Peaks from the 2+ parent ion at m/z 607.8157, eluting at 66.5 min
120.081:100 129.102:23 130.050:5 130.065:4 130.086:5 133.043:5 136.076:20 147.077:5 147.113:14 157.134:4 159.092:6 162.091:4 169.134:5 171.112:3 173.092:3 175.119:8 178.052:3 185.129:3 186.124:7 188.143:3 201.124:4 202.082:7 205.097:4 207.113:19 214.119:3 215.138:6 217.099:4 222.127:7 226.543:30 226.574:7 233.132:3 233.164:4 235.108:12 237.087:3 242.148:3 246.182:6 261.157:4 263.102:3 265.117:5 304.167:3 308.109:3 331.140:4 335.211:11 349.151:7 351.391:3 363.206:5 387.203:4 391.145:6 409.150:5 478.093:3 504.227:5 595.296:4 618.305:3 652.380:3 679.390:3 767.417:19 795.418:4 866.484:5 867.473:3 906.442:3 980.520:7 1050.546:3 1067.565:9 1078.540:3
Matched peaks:
- 120.081: Imm-F
- 129.102: y1-H2O
- 130.086: y1-NH3
- 133.043: Imm-C(cam)
- 147.113: y1
- 186.124: internal-NV-CO
- 202.082: internal-SN
- 207.113: a2
- 214.119: internal-NV
- 215.138: internal-TI
- 217.099: b2-H2O
- 235.108: b2
- 246.182: y2
- 308.109: internal-C[Carbamidomethyl]F
- 331.140: b3-H2O
- 349.151: b3
- 767.417: y6
- 866.484: y7
- 980.520: y8
- 1050.546: y9-NH3
- 1067.565: y9
Proposed peptides:
* FSNVC[Carbamidomethyl]FTIVK (near certain, 99%)
PTMs: carbamidomethylation on C5; Chemical formula: C56H87N13O15S; Calculated monoisotopic mass: 1213.6165 Da; Explained intensity: 55%; Protein match: Flavin-nucleotide-binding protein (Ferpe_1724, H9UE37); Location: 70-79; Precursor neutral mass: 1213.617 Da; Order taken from the database: C5-I8

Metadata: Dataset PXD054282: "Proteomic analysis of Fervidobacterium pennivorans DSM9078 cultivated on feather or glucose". The origin of the sample is Fervidobacterium pennivorans DSM 9078. Sample details: strain: DSM 9078; genome: CP003260. The digestion used trypsin. MS instrument: Orbitrap Exploris 480.